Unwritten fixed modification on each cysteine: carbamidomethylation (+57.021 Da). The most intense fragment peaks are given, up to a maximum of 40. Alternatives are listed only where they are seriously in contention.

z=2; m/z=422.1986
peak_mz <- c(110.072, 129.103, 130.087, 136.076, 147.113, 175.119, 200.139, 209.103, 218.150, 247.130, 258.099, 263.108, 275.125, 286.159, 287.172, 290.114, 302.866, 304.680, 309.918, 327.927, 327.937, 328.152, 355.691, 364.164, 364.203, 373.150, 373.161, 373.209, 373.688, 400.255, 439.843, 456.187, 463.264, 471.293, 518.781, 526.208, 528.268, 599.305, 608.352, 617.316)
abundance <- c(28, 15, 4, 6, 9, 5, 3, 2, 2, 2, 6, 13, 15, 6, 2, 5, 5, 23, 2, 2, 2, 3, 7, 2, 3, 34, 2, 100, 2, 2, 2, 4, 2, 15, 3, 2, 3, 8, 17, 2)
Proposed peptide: HHAIS(ph)AK (high)
Precursor error: +3.1 ppm | Matched intensity: 68% | Bonds covered: 3 of 6 | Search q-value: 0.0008 | From protein: Calnexin (CANX, P27824) | Residues: 128-134 | Stretches of unproven order: A3-S5
What each peak is: 373.21: prec-H3PO4²⁺, 110.07: imm(H), 304.68: y(6)-H3PO4²⁺, 608.35: y(6)-H3PO4, 129.10: y(1)-H2O, 471.29: y(5)-H3PO4, 275.13: b(2), 147.11: y(1), 599.31: b(6)-H3PO4, 130.09: y(1)-NH3, 528.27: b(5)-H3PO4, 328.15: b(3)-H2O, 200.14: y(2)-H2O, 247.13: a(2), 218.15: y(2), 400.26: y(4)-H3PO4, 209.10: HA internal, 287.17: y(3)-H3PO4

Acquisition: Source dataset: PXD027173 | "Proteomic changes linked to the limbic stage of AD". The sample is from Homo sapiens. Sample details: material: brain tissue, entorhinal cortex; clinical group: Alzheimer's disease (Braak stage III-IV); extract: Fe(III)-IMAC phosphopeptide enrichment. The protein sample was treated with trypsin for digestion. Instrument = Q Exactive HF; fragmentation = HCD.